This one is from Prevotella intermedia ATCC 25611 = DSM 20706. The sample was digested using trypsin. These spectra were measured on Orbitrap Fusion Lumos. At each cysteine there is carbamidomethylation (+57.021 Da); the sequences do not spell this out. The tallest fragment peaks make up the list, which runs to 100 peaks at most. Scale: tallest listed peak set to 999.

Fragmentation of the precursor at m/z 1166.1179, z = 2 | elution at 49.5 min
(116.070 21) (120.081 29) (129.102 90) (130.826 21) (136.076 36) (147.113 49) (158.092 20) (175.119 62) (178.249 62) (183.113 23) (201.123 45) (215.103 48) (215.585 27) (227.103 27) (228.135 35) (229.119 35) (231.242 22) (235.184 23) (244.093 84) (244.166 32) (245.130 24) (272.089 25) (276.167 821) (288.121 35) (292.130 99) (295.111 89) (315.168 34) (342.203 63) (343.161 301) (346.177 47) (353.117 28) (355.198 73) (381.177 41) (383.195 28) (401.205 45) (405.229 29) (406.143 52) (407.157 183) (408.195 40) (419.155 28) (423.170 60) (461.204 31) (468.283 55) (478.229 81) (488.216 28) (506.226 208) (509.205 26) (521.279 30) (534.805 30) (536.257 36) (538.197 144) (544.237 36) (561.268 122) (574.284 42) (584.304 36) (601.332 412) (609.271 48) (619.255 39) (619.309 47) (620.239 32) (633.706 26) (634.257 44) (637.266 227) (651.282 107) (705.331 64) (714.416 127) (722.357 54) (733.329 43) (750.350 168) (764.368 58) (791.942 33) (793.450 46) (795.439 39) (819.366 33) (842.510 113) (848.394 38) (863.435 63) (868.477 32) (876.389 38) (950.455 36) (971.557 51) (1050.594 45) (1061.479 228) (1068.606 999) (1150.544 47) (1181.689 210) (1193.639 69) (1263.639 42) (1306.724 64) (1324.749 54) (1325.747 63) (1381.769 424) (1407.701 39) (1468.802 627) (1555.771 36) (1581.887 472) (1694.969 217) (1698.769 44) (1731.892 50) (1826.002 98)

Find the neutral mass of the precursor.
2330.221 Da, i.e. (m/z − 1.00728) × 2.

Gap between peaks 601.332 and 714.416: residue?
With a residue mass of 113.084, leucine or isoleucine (L/I) matches the gap of 113.084.

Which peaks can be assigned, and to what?
175.119 is y1, 276.167 is y2, 601.332 is y5, 714.416 is y6, 842.510 is y7, 971.557 is y8, 1068.606 is y9, 1181.689 is y10, 229.119 is b2, 651.282 is b5, 764.368 is b6, 1150.544 is b10, 1263.639 is b11, 158.092 is y1-17, 584.304 is y5-17, 1050.594 is y9-18, 634.257 is b5-17, 201.123 is a2, 355.198 is int PEK, 407.157 is int DQY, 408.195 is int YMI, 423.170 is int QYM, 468.283 is int IPEK, 521.279 is int YMIL, 536.257 is int QYMI, 538.197 is int DQYM, 136.076 is immonium Y

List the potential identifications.
IDQYMILSGEIPEKLPLDTR, probability 0.98

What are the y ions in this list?
y1, y2, y5, y6, y7, y8, y9 and y10.

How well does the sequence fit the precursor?
Computed m/z 1166.1169, giving +0.9 ppm error.

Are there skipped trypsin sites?
1, C-terminal to K14.

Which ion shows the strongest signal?
The peak at m/z 1068.606 comes from y9, that is, the last 9 residues (PEKLPLDTR), charge 1+.